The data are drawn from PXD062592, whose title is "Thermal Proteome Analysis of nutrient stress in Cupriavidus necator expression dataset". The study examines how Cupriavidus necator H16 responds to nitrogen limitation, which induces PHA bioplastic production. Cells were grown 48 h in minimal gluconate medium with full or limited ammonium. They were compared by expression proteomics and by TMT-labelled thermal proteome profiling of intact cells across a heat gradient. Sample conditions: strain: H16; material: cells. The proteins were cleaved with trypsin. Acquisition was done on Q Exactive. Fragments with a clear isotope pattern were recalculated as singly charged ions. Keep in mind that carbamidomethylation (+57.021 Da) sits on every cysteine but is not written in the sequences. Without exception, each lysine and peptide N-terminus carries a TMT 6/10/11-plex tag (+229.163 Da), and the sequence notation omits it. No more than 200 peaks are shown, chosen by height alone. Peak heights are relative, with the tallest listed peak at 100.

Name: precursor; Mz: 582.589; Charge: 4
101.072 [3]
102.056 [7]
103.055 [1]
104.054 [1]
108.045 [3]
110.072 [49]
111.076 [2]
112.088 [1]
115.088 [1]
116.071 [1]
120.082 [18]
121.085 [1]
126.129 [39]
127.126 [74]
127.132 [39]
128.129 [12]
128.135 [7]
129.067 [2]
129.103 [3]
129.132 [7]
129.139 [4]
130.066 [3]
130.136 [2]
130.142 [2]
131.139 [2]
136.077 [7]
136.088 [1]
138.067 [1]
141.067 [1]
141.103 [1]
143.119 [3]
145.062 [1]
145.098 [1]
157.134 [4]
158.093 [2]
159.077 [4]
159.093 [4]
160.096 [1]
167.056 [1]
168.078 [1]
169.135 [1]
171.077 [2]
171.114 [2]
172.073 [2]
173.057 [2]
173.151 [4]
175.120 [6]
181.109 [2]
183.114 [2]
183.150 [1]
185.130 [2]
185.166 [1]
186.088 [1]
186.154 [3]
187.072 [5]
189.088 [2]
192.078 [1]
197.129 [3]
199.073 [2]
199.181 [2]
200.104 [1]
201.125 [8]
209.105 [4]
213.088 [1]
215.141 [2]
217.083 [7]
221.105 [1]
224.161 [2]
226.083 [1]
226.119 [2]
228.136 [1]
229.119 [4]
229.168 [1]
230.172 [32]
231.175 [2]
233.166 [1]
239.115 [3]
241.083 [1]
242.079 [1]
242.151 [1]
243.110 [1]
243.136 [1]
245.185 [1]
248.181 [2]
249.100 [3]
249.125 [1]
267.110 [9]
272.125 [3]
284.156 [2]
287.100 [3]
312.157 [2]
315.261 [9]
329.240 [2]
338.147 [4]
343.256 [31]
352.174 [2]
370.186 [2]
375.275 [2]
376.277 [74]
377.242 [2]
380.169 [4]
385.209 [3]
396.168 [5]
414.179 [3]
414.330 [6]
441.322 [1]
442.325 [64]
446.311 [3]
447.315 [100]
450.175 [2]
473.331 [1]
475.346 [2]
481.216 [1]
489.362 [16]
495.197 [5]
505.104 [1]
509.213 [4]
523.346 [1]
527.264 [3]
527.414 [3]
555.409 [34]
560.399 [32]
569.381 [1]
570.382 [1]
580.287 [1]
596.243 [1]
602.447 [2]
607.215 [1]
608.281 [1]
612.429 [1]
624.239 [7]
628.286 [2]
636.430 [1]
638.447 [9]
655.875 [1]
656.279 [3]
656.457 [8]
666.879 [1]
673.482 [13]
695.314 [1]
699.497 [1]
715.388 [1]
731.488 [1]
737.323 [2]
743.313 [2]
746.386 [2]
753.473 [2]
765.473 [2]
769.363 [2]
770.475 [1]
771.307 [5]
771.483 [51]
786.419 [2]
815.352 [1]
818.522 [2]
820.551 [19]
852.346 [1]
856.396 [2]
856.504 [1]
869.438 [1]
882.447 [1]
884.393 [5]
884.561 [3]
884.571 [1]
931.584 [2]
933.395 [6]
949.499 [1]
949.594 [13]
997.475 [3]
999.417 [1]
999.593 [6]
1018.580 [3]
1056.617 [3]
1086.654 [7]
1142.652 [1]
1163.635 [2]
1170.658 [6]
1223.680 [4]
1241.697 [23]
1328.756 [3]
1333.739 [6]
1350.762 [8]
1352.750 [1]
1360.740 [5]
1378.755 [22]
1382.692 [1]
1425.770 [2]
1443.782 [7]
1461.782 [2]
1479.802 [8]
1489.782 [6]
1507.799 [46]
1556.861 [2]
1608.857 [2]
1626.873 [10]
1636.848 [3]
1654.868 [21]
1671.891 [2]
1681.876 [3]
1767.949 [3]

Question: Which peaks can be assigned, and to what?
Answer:
376.277	y1 +K
447.315	y2 +A
224.161	y2(2+)
560.399	y3 +I
673.482	y4 +L
820.551	y5 +F
949.594	y6 +E
1086.654	y7 +H
1328.756	y10 +GNA
1443.782	y11 +D
1556.861	y12 +L
1671.891	y13 +D
343.256	b1 +L
442.325	b2 +V
555.409	b3 +I
656.457	b4 +T
771.483	b5 +D
884.561	b6 +L
999.593	b7 +D
1056.617	b8 +G
1170.658	b9 +N
1241.697	b10 +A
1378.755	b11 +H
1507.799	b12 +E
1654.868	b13 +F
1767.949	b14 +L
931.584	y6-H2O
655.875	y10-H2O(2+)
1425.770	y11-H2O
638.447	b4-H2O
753.473	b5-H2O
1223.680	b10-H2O
1360.740	b11-H2O
1489.782	b12-H2O
1636.848	b13-H2O
315.261	a1
414.330	a2
527.414	a3
1350.762	a11
1479.802	a12
1626.873	a13
145.062	internal DG-CO
157.134	internal IA-CO
158.093	internal NA-CO
172.073	internal GN
173.057	internal DG
181.109	internal AH-CO
185.130	internal IA
186.088	internal NA
189.088	internal TD-CO
197.129	internal IT-H2O
199.073	internal TD-H2O
201.125	internal DL-CO
209.105	internal AH
215.141	internal IT
217.083	internal TD
229.119	internal DL
239.115	internal HE-CO
243.110	internal GNA
249.100	internal HE-H2O
267.110	internal HE
287.100	internal DGN
338.147	internal AHE
380.169	internal GNAH
396.168	internal HEF-H2O
414.179	internal HEF
527.264	internal HEFL
102.056	imm(E)
110.072	imm(H)
120.082	imm(F)
230.172	whole tag
126.129	tag reporter
127.126	tag reporter
127.132	tag reporter
128.129	tag reporter
128.135	tag reporter
129.132	tag reporter
129.139	tag reporter
130.136	tag reporter
130.142	tag reporter
131.139	tag reporter
111.076	imm(H) 13C
121.085	imm(F) 13C
231.175	whole tag 13C

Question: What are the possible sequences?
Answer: LVITDLDGNAHEFLIAK [confident, 99%]